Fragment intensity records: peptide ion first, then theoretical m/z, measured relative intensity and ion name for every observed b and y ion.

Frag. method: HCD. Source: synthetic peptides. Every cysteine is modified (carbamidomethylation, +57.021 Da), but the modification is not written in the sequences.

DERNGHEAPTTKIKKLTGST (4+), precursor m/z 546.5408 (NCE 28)
120.066,70 [y1+]
207.098,11 [y2+]
245.077,4 [b2+]
355.154,72 [b6++]
367.724,3 [y7++]
419.676,93 [b7++]
424.266,26 [y8++]
455.194,98 [b8++]
483.908,16 [b13+++]
488.314,3 [y9++]
526.606,13 [b14+++]
554.244,17 [b10++]
556.981,7 [y16+++]
569.304,6 [b15+++]
572.242,9 [b5+]
604.768,12 [b11++]
606.346,15 [y6+]
606.999,8 [b16+++]
637.888,100 [y12++]
640.681,16 [b17+++]
659.689,23 [b18+++]
668.816,27 [b12++]
673.406,58 [y13++]
688.699,79 [b19+++]
709.301,12 [b6+]
734.441,25 [y7+]
737.927,56 [y14++]
838.344,6 [b7+]
847.525,16 [y8+]
909.381,14 [b8+]

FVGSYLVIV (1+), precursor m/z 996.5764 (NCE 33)
231.170,25 [y2+]
247.144,100 [b2+]
304.166,51 [b3+]
391.198,50 [b4+]
554.261,54 [b5+]
667.345,95 [b6+]
766.413,23 [b7+]

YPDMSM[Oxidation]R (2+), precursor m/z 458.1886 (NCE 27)
175.119,1 [y1+]
261.123,6 [b2+]
322.154,1 [y2+]
376.150,3 [b3+]
376.657,100 [y6++]
409.186,5 [y3+]
540.227,11 [y4+]
655.254,26 [y5+]
752.307,23 [y6+]

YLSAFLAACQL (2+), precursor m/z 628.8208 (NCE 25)
132.102,100 [y1+]
260.160,97 [y2+]
277.155,71 [b2+]
364.187,24 [b3+]
420.191,87 [y3+]
491.228,41 [y4+]
562.265,62 [y5+]
582.292,56 [b5+]
695.376,47 [b6+]
766.413,73 [b7+]
822.418,27 [y7+]
837.451,43 [b8+]

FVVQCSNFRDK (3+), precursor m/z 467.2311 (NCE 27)
147.113,4 [y1+]
247.144,16 [b2+]
262.140,1 [y2+]
346.213,1 [b3+]
383.696,1 [y6++]
418.241,1 [y3+]
463.711,9 [y7++]
474.271,1 [b4+]
527.740,16 [y8++]
565.309,2 [y4+]
569.777,2 [b9++]
577.275,100 [y9++]
626.809,21 [y10++]
634.302,1 [b5+]
679.352,3 [y5+]
766.384,6 [y6+]
926.415,17 [y7+]
1054.474,2 [y8+]